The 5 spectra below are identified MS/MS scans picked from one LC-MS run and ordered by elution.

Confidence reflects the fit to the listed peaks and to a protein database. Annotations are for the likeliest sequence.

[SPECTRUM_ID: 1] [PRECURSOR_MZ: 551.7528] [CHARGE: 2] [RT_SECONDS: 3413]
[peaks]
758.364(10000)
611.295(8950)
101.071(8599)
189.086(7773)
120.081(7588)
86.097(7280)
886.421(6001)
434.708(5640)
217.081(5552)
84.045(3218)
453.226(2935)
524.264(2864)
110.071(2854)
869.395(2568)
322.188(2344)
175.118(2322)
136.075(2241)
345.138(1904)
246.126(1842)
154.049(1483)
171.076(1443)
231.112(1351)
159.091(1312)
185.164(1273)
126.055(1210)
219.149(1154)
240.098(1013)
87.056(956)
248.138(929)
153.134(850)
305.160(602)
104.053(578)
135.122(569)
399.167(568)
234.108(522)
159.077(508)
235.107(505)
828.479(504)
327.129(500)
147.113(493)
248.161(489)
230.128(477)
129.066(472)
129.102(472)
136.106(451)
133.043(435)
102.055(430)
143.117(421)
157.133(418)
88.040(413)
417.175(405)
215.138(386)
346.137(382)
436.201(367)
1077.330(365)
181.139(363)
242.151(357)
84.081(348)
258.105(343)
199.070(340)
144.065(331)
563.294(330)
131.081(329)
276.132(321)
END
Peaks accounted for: 84.045 = immonium E-18 | 101.071 = immonium Q | 102.055 = immonium E | 104.053 = immonium M | 120.081 = immonium F | 131.081 = int. SA-28 | 159.077 = int. SA | 175.118 = y1 | 189.086 = a2 | 199.070 = b2-18 | 217.081 = b2 | 235.107 = int. FS | 240.098 = int. EQ-18 | 248.138 = int. QF-28 | 258.105 = int. EQ | 276.132 = int. QF | 305.160 = y2-17 | 322.188 = y2 | 327.129 = b3-18 | 345.138 = b3 | 434.708 = y7-18^2 | 436.201 = y3-17 | 453.226 = y3 | 524.264 = y4 | 611.295 = y5 | 758.364 = y6 | 869.395 = y7-17 | 886.421 = y7
ID: SEQFSAMFR
Probability correct: 0.99
Formula: C48H71N13O15S | Error: -0.3 ppm | Cleavages seen: 7 of 8 | Protein: Tubulin beta-6 chain (TUBB6, Q9BUF5)

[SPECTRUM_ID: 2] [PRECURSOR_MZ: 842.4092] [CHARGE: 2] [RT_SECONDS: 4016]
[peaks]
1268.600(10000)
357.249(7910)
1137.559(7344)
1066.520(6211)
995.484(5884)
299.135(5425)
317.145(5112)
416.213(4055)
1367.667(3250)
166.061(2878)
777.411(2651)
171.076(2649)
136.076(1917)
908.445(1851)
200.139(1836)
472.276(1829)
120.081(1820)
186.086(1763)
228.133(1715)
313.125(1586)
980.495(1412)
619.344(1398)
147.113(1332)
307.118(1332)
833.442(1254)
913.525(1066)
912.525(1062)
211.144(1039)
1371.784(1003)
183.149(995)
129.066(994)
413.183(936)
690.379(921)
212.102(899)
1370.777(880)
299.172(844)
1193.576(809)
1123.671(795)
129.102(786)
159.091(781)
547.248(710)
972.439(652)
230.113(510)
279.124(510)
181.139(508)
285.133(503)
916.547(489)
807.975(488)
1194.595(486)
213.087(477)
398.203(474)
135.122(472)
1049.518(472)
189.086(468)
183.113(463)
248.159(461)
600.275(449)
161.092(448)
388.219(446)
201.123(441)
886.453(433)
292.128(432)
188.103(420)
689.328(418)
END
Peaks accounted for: 120.081 = immonium F | 129.102 = y1-18 | 147.113 = y1 | 161.092 = a2 | 171.076 = b2-18 | 183.149 = int. PL-28 | 189.086 = b2 | 200.139 = int. QV-28 | 211.144 = int. PL | 212.102 = int. TQ-18 | 213.087 = int. DP | 228.133 = int. QV | 230.113 = int. TQ | 299.135 = b3-18 | 317.145 = b3 | 357.249 = y3 | 388.219 = a4 | 398.203 = b4-18 | 416.213 = b4 | 472.276 = y4 | 547.248 = b5 | 600.275 = b6-18 | 619.344 = y5 | 689.328 = b7 | 690.379 = y6 | 777.411 = y7 | 908.445 = y8 | 995.484 = y9 | 1066.520 = y10 | 1137.559 = y11 | 1268.600 = y12 | 1367.667 = y13
ID: STQVMAASMSAFDPLK
Probability correct: 0.99
Formula: C72H118N18O24S2 | Error: +1.8 ppm | Cleavages seen: 13 of 15 | Protein: Protein TFG (TFG, Q92734)

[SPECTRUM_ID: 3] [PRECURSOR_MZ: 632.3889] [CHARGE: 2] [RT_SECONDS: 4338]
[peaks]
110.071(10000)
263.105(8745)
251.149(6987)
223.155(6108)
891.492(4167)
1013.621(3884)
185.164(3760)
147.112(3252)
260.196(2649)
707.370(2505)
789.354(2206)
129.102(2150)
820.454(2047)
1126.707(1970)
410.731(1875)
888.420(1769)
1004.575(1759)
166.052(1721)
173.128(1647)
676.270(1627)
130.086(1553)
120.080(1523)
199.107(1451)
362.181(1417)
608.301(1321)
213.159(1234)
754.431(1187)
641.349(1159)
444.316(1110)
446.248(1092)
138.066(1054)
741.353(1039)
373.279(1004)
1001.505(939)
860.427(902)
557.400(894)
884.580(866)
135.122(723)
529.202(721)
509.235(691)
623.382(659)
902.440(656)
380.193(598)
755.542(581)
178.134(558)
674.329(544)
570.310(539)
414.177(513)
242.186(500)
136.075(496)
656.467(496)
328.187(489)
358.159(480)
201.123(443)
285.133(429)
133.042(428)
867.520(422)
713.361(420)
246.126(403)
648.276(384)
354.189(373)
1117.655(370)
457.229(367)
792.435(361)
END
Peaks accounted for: 110.071 = immonium H | 129.102 = y1-18 | 130.086 = y1-17 | 147.112 = y1 | 185.164 = int. VL-28 | 213.159 = int. VL | 223.155 = a2 | 242.186 = y2-18 | 251.149 = b2 | 260.196 = y2 | 328.187 = int. EVV | 354.189 = b6^2 | 358.159 = int. EEV | 362.181 = b3-18 | 373.279 = y3 | 380.193 = b3 | 410.731 = b7^2 | 444.316 = y4 | 446.248 = b8^2 | 457.229 = int. EEVV | 509.235 = b4 | 557.400 = y5 | 608.301 = b5 | 623.382 = prec-18^2 | 656.467 = y6 | 707.370 = b6 | 755.542 = y7 | 820.454 = b7 | 884.580 = y8 | 891.492 = b8 | 1004.575 = b9 | 1013.621 = y9 | 1117.655 = b10 | 1126.707 = y10
ID: HLEEVVLALLK
Probability correct: 0.99
Formula: C59H102N14O16 | Error: +2.7 ppm | Cleavages seen: 10 of 10 | Protein: Annexin A1 (ANXA1, P04083)

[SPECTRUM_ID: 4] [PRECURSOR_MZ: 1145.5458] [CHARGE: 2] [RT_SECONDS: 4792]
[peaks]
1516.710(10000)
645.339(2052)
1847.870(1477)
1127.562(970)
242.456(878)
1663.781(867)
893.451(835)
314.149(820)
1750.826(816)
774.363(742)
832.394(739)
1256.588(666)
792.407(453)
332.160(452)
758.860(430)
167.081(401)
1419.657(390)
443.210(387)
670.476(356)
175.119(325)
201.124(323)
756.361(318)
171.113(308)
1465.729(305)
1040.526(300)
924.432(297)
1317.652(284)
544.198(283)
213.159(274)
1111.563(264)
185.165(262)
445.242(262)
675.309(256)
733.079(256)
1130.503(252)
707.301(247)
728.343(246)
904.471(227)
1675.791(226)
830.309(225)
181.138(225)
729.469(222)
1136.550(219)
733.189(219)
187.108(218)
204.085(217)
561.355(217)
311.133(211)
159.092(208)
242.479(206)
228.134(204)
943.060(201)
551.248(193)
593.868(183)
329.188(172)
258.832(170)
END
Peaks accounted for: 175.119 = y1 | 185.165 = a2 | 213.159 = b2 | 314.149 = int. PSF-18 | 332.160 = int. PSF | 443.210 = b4 | 645.339 = y5 | 756.361 = b7-18 | 758.860 = y12^2 | 774.363 = b7 | 792.407 = y6 | 832.394 = y13^2 | 893.451 = y7 | 924.432 = y15^2 | 1040.526 = y8 | 1127.562 = y9 | 1136.550 = prec-18^2 | 1256.588 = y10 | 1419.657 = y11 | 1516.710 = y12 | 1663.781 = y13 | 1750.826 = y14 | 1847.870 = y15
ID: LVDDPSFPYESFTFPELMR
Probability correct: 0.99
Formula: C107H152N22O32S | Error: +4.7 ppm | Cleavages seen: 13 of 18 | Protein: Beta-hexosaminidase subunit alpha (HEXA, P06865)

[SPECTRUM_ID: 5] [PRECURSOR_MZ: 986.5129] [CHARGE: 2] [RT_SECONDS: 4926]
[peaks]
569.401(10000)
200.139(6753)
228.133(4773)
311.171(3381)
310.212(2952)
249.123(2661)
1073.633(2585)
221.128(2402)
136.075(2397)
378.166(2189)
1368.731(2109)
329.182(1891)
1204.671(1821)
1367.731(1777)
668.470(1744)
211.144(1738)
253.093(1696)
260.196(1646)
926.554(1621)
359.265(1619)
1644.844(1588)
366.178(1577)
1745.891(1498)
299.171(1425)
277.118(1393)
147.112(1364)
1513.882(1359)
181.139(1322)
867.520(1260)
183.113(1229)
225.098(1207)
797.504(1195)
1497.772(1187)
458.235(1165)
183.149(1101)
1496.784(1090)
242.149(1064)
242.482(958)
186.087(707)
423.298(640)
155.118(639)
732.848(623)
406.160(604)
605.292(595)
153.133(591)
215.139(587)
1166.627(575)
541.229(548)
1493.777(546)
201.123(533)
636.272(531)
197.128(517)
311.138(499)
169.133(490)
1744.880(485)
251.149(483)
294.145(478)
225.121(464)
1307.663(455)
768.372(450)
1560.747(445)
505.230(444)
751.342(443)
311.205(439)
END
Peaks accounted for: 136.075 = immonium Y | 147.112 = y1 | 169.133 = int. VP-28 | 183.149 = int. PI-28 | 197.128 = int. VP | 200.139 = a2 | 211.144 = int. PI | 215.139 = int. IT | 221.128 = int. TF-28 | 228.133 = b2 | 249.123 = int. TF | 260.196 = y2 | 277.118 = int. FE | 310.212 = int. VPI | 311.171 = b3-18 | 329.182 = b3 | 359.265 = y3 | 378.166 = int. TFE | 406.160 = int. FEE | 423.298 = int. PIVI | 458.235 = b4-18 | 505.230 = int. FEEV | 541.229 = int. TFEY | 569.401 = y5 | 605.292 = b5 | 668.470 = y6 | 797.504 = y7 | 926.554 = y8 | 1073.633 = y9 | 1204.671 = y10 | 1367.731 = y11 | 1368.731 = y11 isotope | 1496.784 = y12 | 1744.880 = y14
ID: NITFEYMFEEVPIVIK
Probability correct: 0.99
Formula: C94H142N18O26S | Error: +2.5 ppm | Cleavages seen: 13 of 15 | Protein: Eukaryotic translation initiation factor 3 subunit H (EIF3H, O15372)

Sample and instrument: Species sampled: Homo sapiens. Conditions of this sample: strain: HCA2-hTert; material: primary fibroblasts; genotype: ATG7 knockout; treatment: heavy SILAC labeling (13C6 Arg, 13C6 Lys); time: 6 days of labeling; medium: SILAC MEM with 15% dialyzed FBS; setting: confluent quiescent culture. Precursors were fragmented using HCD.